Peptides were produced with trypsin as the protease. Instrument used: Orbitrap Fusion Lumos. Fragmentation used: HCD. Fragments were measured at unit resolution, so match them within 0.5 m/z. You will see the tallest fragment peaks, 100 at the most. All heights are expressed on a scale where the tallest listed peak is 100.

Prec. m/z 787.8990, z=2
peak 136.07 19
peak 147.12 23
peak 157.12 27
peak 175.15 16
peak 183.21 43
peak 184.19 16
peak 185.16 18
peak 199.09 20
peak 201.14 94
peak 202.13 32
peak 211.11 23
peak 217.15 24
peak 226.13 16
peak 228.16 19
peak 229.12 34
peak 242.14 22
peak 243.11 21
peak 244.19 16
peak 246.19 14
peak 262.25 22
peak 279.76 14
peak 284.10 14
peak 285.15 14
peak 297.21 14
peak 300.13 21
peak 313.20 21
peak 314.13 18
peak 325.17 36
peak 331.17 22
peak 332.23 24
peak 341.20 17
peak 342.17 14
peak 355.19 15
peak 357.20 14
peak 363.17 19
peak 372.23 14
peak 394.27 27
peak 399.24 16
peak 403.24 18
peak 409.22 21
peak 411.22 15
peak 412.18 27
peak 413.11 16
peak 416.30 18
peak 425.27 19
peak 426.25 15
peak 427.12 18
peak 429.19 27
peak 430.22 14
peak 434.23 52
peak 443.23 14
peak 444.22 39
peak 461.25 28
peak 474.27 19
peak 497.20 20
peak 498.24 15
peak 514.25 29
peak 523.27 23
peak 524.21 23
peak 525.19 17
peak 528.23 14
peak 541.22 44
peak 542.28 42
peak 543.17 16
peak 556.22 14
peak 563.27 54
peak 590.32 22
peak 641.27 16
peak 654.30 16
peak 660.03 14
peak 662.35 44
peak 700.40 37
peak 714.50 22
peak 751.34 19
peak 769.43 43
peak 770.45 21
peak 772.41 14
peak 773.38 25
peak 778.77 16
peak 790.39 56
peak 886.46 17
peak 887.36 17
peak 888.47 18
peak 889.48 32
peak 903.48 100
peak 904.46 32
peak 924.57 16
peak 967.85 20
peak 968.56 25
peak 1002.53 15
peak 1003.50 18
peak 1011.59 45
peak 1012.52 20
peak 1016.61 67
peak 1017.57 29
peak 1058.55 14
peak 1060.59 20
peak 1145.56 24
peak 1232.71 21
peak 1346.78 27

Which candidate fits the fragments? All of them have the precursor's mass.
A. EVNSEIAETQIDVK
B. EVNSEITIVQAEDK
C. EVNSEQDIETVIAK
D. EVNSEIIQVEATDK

Option D, EVNSEIIQVEATDK. Matched ions (b and y): 11 for A, 12 for B, 11 for C and 15 for D.

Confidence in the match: 99%
Peak identities:
147.12	y1
201.14	a2
211.11	b2-H2O
229.12	b2
262.25	y2
325.17	b3-H2O
363.17	y3
412.18	b4-H2O
430.22	b4
434.23	y4
541.22	b5-H2O
563.27	y5
654.30	b6-H2O
662.35	y6
772.41	y7-H2O
773.38	y7-NH3
790.39	y7
886.46	y8-NH3
903.48	y8
904.46	y8+i
1016.61	y9
1017.57	y9+i
1145.56	y10
1232.71	y11
1346.78	y12